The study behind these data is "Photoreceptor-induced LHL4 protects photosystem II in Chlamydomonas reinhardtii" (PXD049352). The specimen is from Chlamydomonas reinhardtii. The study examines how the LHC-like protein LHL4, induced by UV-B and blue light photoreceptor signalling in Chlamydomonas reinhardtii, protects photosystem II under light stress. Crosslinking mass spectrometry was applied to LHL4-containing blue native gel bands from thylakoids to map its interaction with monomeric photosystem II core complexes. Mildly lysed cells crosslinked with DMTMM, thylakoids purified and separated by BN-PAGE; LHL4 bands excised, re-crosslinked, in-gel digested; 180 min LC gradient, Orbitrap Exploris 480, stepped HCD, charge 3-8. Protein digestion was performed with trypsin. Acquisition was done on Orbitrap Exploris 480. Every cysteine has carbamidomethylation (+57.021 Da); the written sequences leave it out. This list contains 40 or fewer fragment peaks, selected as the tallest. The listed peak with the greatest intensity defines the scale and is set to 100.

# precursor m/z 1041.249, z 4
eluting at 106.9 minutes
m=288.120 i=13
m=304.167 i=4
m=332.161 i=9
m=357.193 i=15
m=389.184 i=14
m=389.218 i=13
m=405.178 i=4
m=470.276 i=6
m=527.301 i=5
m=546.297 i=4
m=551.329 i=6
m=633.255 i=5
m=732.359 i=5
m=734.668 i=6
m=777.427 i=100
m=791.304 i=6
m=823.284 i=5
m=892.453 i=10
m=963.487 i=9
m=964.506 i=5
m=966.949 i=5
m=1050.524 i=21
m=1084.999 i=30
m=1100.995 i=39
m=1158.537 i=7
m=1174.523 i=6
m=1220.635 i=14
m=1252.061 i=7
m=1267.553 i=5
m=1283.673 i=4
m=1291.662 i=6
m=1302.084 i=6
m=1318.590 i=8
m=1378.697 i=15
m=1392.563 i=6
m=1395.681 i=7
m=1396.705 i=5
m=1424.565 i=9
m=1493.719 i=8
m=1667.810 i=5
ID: GLWLGPLSGTTPAYLTGEFPGDYGW(diox)DSAGLSADPETFKR - speculative, 25%
Fragment annotation: 551.329 = y4 | 777.427 = y6 | 389.218 = y6++ | 892.453 = y7 | 963.487 = y8 | 1050.524 = y9 | 1220.635 = y11 | 1291.662 = y12 | 1378.697 = y13 | 1493.719 = y14 | 1100.995 = y20++ | 1174.523 = y21++ | 1267.553 = y23++ | 357.193 = b3 | 470.276 = b4 | 527.301 = b5 | 288.120 = int. TGE | 332.161 = int. PAY | 546.297 = int. PAYLT